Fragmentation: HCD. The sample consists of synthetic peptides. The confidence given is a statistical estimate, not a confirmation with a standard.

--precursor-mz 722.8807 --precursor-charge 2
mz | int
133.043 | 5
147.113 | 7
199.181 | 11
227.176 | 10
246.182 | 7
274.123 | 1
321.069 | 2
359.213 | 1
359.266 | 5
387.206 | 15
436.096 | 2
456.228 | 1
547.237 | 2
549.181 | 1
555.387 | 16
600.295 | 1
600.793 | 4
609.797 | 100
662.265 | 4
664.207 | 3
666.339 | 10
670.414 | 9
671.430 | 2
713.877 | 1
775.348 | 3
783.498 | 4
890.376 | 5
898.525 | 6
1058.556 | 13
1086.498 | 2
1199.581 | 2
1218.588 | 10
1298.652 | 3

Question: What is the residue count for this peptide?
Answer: Residues: 12.

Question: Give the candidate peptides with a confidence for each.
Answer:
  LLC(+57.02)C(+57.02)DIDPVLVK (firm)

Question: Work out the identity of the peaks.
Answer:
- imm(C(cam)), 133.043
- y1, 147.113
- a2, 199.181
- b2, 227.176
- y2, 246.182
- internal LC(+57.02), 274.123
- internal C(+57.02)C(+57.02), 321.069
- a3, 359.213
- y3, 359.266
- b3, 387.206
- internal C(+57.02)C(+57.02)D, 436.096
- b4, 547.237
- internal LC(+57.02)C(+57.02)D, 549.181
- y5, 555.387
- y10-H2O++, 600.793
- y10++, 609.797
- b5, 662.265
- y11++, 666.339
- y6, 670.414
- parent-H2O++, 713.877
- b6, 775.348
- y7, 783.498
- b7, 890.376
- y8, 898.525
- y9, 1058.556
- b9, 1086.498
- b10, 1199.581
- y10, 1218.588
- b11, 1298.652

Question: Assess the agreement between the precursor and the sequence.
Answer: Against the calculated m/z of 722.8806, the error is +0.2 ppm.

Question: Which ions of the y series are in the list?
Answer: y1, y2, y3, y5, y6, y7, y8, y9, y10 and y11.

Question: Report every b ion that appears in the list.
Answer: b2, b3, b4, b5, b6, b7, b9, b10 and b11.